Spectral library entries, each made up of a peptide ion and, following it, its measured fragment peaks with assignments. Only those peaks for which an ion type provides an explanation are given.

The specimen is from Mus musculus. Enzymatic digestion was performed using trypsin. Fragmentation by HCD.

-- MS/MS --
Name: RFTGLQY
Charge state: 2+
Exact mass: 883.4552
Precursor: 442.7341
mz	I	label
101.071	0.35	Q immonium
120.081	0.38	F immonium
136.076	0.69	Y immonium
182.081	0.81	y(1)
292.129	0.24	y(2)-H2O
293.113	0.27	y(2)-NH3
405.224	0.04	b(3)
434.251	0.07	a(4)
462.245	1.00	b(4)
547.335	0.82	a(5)
575.329	0.84	b(5)
675.393	0.37	a(6)
703.388	0.35	b(6)
How sure: fairly high, 95%

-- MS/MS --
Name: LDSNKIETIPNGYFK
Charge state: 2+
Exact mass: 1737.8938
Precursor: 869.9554
mz	I	label
120.081	0.17	F immonium
129.102	0.60	y(1)-H2O
130.086	0.09	y(1)-NH3
136.076	0.14	Y immonium
147.113	0.16	y(1)
201.123	0.15	a(2)
202.082	0.07	internal SN
212.103	0.08	internal PN
229.118	0.22	b(2)
243.145	0.11	internal NK
269.124	0.15	internal PNG
294.181	0.27	y(2)
298.139	0.05	b(3)-H2O
316.150	0.10	b(3)
330.178	0.08	internal SNK
412.182	0.07	b(4)-H2O
430.192	0.07	b(4)
432.188	0.14	internal PNGY
443.260	0.06	internal SNKI
514.265	0.15	y(4)
541.260	0.13	b(5)-NH3
558.287	0.12	b(5)
579.255	0.07	internal PNGYF
628.306	0.06	y(5)
653.360	0.10	b(6)-H2O
654.346	0.09	b(6)-NH3
671.371	0.20	b(6)
708.334	0.11	y(6)-NH3
725.361	1.00	y(6)
755.897	0.05	y(13)(2+)
800.414	0.08	b(7)
838.445	0.09	y(7)
861.443	0.07	prec-NH3(2+)
901.464	0.05	b(8)
939.493	0.13	y(8)
996.536	0.07	b(9)-H2O
1014.547	0.11	b(9)
1050.519	0.06	y(9)-H2O
1068.533	0.33	y(9)
1181.619	0.20	y(10)
How sure: high, 99%